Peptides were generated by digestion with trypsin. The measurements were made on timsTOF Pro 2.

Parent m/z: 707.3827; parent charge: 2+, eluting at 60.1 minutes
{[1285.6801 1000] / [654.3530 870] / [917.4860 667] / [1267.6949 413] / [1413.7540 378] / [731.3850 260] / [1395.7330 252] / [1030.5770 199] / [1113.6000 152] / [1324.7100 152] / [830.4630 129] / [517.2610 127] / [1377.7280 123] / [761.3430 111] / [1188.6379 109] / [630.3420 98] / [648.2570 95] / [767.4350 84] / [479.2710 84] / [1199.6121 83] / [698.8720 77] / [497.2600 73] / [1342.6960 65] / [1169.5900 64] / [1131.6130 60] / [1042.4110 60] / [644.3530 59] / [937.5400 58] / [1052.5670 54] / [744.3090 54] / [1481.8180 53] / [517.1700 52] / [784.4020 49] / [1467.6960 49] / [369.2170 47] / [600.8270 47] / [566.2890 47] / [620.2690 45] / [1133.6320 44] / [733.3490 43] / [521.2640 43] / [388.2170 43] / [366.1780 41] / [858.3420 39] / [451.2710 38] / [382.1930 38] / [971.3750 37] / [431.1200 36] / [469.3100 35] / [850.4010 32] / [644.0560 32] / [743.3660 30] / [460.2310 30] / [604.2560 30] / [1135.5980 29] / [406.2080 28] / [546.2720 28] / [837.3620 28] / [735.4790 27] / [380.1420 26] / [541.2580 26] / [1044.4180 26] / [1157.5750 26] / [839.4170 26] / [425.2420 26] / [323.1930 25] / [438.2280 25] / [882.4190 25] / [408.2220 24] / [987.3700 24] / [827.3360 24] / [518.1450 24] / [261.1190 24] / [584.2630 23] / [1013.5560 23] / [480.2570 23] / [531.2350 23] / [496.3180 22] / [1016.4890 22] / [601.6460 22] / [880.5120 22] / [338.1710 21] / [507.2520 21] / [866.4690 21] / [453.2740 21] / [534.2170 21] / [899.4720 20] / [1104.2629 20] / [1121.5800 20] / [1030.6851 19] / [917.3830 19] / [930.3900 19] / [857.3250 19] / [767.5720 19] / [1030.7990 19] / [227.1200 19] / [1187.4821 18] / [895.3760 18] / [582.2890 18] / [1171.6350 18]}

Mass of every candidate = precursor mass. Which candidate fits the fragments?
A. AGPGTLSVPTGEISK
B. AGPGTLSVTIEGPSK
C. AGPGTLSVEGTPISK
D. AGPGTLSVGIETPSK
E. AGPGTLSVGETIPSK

Answer: B, AGPGTLSVTIEGPSK. The matched b and y ions number 8 for A, 11 for B, 8 for C, 8 for D and 8 for E.

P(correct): 0.99
Identified fragments:
388.2170  y4
517.2610  y5
630.3420  y6
731.3850  y7
830.4630  y8
917.4860  y9
1030.5770  y10
1131.6130  y11
1188.6379  y12
1285.6801  y13
1342.6960  y14
497.2600  b6
784.4020  b9
899.4720  y9-H2O
1013.5560  y10-NH3
1113.6000  y11-H2O
1171.6350  y12-NH3
1267.6949  y13-H2O
1324.7100  y14-H2O
366.1780  b5-H2O
566.2890  b7-H2O
698.8720  parent-NH3²⁺
1413.7540  parent
Likely co-fragmented peptide: SQM[Oxidation]DGLIPGVEPR, 2+, precursor 707.85. Ions: b6 648.2570, y6 654.3530, b7 761.3430, y7 767.4350, y9 937.5400, y10 1052.5670